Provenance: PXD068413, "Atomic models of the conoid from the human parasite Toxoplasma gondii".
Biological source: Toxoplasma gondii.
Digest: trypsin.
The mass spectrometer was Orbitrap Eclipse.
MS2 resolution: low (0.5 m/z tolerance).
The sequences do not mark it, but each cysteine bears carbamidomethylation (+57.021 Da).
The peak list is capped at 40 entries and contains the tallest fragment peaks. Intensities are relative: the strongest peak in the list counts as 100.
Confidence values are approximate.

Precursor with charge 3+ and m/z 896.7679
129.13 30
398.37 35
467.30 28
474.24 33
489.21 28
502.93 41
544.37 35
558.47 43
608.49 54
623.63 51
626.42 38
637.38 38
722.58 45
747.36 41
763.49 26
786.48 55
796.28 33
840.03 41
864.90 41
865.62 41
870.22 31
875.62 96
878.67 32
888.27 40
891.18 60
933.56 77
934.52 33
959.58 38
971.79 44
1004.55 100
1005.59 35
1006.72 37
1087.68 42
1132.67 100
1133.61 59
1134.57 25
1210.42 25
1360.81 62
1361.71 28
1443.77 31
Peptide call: KGLVDM[+15.9949]SPDQQLDIQAFCHQVSR - high
Formula: C113H182N34O38S2
Matched intensity: 70%
Backbone bonds with an ion: 13 of 22
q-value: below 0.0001
Species: Toxoplasma gondii
Identified fragments: 1132.67: y9, 1004.55: y8, 933.56: y7, 1360.81: y11, 891.18: precursor-H2O³⁺, 1133.61: y9 iso1, 786.48: y6, 608.49: b11²⁺, 623.63: y10²⁺, 722.58: b13²⁺, 971.79: y16²⁺, 1087.68: b10, 747.36: b7, 865.62: y14²⁺, 502.93: y8²⁺, 626.42: y5, 959.58: b9, 1005.59: y8 iso1, 398.37: b4, 544.37: b10²⁺, 934.52: y7 iso1, 878.67: b16²⁺, 1443.77: b13, 1361.71: y11 iso1, 489.21: y4, 467.30: y7²⁺